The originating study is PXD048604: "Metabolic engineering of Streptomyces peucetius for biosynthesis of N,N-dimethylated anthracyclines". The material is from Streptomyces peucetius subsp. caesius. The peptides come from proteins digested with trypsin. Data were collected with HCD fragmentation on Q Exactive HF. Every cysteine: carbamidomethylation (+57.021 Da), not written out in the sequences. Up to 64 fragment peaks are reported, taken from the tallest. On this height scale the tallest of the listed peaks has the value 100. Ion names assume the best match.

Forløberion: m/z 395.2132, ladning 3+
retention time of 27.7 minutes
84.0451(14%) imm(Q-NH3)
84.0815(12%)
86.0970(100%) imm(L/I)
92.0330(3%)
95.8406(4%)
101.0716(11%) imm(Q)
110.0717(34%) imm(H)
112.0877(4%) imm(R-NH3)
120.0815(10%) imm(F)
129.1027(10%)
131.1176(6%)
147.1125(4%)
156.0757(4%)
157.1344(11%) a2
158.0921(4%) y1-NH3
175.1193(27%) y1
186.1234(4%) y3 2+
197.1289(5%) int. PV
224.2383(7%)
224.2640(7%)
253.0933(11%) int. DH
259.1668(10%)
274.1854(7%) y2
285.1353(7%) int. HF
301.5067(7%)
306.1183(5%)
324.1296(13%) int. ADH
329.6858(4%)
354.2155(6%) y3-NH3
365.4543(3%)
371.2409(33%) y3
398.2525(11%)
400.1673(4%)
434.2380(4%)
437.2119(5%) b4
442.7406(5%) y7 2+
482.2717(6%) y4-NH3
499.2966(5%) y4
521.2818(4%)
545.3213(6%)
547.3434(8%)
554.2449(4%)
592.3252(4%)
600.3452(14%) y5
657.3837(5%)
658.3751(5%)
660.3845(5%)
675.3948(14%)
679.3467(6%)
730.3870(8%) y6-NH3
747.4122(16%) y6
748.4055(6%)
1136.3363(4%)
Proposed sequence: LADHFTQPVR
ID confidence: 99%
Other contenders: none found
Chemical formula: C53H82N16O15
Precursor error: +2.7 ppm
Explained intensity: 67%
Backbone bonds with an ion: 7 of 9
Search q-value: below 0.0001
Precursor neutral mass: 1182.618 Da
Order taken from the database: L1-D3